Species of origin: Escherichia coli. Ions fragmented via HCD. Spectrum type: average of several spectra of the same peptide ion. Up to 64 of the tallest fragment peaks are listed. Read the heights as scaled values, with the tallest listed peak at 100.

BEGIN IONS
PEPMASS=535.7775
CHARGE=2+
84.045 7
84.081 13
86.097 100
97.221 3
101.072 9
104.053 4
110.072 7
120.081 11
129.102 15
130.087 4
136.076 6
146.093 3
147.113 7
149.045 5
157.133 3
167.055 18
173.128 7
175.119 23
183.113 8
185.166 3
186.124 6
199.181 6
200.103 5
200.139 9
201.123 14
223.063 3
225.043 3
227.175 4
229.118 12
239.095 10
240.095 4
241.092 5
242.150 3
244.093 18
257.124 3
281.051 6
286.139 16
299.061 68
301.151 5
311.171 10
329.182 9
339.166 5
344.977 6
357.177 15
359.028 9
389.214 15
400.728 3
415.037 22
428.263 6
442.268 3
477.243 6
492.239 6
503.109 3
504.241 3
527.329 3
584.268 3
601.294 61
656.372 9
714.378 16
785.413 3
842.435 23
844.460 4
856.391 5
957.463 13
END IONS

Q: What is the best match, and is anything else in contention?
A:
#1 LDGALPDVDR [0.99]

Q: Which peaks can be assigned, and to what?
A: 86.097 is L/I immonium, 175.119 is y1+, 201.123 is a2+, 229.118 is b2+, 242.150 is internal GAL, 244.093 is internal DGA, 286.139 is b3+, 301.151 is y5++, 329.182 is a4+, 339.166 is b4-H2O+, 357.177 is b4+, 389.214 is y3+, 504.241 is y4+, 584.268 is y5-NH3+, 601.294 is y5+, 714.378 is y6+, 785.413 is y7+, 842.435 is y8+, 957.463 is y9+

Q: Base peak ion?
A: The peak at m/z 86.097 is assigned to L/I immonium, which represents the immonium ion of leucine or isoleucine.